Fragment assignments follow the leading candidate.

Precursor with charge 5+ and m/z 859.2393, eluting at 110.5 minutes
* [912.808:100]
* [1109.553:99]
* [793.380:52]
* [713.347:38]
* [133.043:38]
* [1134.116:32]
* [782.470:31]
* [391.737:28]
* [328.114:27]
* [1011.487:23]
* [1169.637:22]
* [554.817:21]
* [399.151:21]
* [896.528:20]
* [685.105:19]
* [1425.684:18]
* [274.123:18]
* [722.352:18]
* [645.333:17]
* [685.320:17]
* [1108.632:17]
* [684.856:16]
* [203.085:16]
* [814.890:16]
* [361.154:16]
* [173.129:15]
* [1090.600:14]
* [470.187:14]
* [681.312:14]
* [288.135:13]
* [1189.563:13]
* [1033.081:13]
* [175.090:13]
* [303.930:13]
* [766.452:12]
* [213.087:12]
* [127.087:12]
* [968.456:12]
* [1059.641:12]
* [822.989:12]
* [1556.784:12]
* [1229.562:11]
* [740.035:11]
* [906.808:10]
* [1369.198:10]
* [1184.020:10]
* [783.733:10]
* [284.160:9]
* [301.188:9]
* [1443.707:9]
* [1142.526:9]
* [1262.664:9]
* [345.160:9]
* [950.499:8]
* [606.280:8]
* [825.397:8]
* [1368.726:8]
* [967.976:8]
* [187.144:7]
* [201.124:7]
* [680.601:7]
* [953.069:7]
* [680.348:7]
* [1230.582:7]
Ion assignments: 133.043 -> imm(C(cam)), 173.129 -> internal-SL-CO, 175.090 -> a2, 201.124 -> internal-SL, 203.085 -> b2, 213.087 -> internal-PD, 274.123 -> b3, 328.114 -> internal-PDD, 345.160 -> b4, 391.737 -> y6++, 399.151 -> internal-PDDA, 470.187 -> internal-PDDAA, 554.817 -> y10++, 606.280 -> b12-H2O++, 713.347 -> b14-H2O++, 722.352 -> b14++, 766.452 -> y14++, 782.470 -> y6, 793.380 -> b8-H2O, 822.989 -> y15++, 896.528 -> y16++, 912.808 -> y25+++, 950.499 -> y26+++, 953.069 -> y17++, 1033.081 -> y18++, 1090.600 -> y19++, 1108.632 -> y10, 1134.116 -> y20++, 1142.526 -> b11, 1169.637 -> y21++, 1229.562 -> b12, 1262.664 -> y23++, 1368.726 -> y25++, 1425.684 -> b14-H2O, 1443.707 -> b14, 1556.784 -> b15
Candidates:
* AMAALTDHPYASLTLPDDAASDC(+57.02)LFLRPGLPGATPFLLHR: 90%
Molecular formula: C193H299N51O56S2 | Theoretical neutral mass: 4291.1558 Da | Error: +1.0 ppm | Share of listed intensity explained: 63% | Cleavages seen: 18 of 39 | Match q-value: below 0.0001 | Source protein: Putative hydrolase DDAH2 (Ddah2, Q99LD8) | Position in protein: 198-237 | Observed mass: 4291.160 Da | Order not fixed by the main ion series: A1-M2, L5-A11, L13-T14, P16-D17, D18-A19, R27-L30, P31-T34, P35-R40

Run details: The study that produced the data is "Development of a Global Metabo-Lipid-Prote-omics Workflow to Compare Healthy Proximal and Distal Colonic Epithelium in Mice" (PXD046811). Source species: Mus musculus. Recorded for this sample: genotype: wild type; health: healthy. Enzymatic digestion was performed using trypsin. Instrument: Q Exactive HF-X (fragmentation by HCD).